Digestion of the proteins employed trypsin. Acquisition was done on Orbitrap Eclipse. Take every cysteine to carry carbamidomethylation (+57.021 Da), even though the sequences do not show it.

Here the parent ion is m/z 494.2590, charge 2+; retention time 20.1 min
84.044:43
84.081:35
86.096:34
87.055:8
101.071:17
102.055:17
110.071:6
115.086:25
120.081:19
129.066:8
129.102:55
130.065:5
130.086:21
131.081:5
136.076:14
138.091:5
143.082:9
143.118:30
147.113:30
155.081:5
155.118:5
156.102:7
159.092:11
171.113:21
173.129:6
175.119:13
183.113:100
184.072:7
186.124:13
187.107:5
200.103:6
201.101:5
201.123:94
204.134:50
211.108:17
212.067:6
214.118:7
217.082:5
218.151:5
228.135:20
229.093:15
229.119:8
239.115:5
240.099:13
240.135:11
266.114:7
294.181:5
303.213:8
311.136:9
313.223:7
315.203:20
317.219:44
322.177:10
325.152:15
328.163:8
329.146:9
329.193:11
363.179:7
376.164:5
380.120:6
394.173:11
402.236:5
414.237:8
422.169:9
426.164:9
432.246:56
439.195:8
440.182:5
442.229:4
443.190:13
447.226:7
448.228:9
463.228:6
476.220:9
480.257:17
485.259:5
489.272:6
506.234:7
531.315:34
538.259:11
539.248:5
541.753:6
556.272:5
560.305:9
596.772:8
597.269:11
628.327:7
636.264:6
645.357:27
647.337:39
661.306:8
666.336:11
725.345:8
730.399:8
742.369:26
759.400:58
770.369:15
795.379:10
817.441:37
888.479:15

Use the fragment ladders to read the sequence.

Taking the precursor at m/z 494.2590 with its charge of 2+, we get a neutral mass of 986.503 Da.

Take water plus a proton (19.018) as the start and read the y series from the C-terminus:
y1 147.113: +128.095 = K
y2 204.134: +57.021 = G
y3 317.219: +113.085 = L/I
y4 432.246: +115.027 = D
y5 531.315: +99.069 = V
y6 645.357: +114.042 = N
y7 759.400: +114.043 = N
Difference between MH+ and the last y ion: 228.11 = a gap, perhaps D + L/I, or E + V, or M + P

Stepping through the b ions from the N-terminus, beginning from a proton (1.007):
b2 229.119: +228.112 = a gap, perhaps D + L/I, or E + V, or M + P
b? 556.272: +327.153 = a gap of unknown composition

These steps get as far as <228.112>NNVDLGK, leaving the gaps open. L = Leu or Ile.

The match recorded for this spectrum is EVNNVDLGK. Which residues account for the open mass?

228.112 = EV (calculated 228.111)
The peptide's calculated mass is 986.503 Da.

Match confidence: 99%
Labelled peaks: 84.044 (imm. E-H2O) | 84.081 (imm. K-NH3) | 86.096 (imm. L/I) | 87.055 (imm. N) | 102.055 (a1) | 129.102 (y1-H2O) | 130.086 (y1-NH3) | 147.113 (y1) | 186.124 (y2-H2O) | 187.107 (y2-NH3) | 201.123 (a2) | 204.134 (y2) | 211.108 (b2-H2O) | 229.119 (b2) | 317.219 (y3) | 325.152 (b3-H2O) | 328.163 (int. VNN) | 329.146 (int. NVD) | 414.237 (y4-H2O) | 432.246 (y4) | 439.195 (b4-H2O) | 440.182 (b4-NH3) | 442.229 (int. NVDL) | 443.190 (int. NNVD) | 485.259 (prec-H2O++) | 531.315 (y5) | 538.259 (b5-H2O) | 539.248 (b5-NH3) | 556.272 (b5) | 628.327 (y6-NH3) | 645.357 (y6) | 742.369 (y7-NH3) | 759.400 (y7)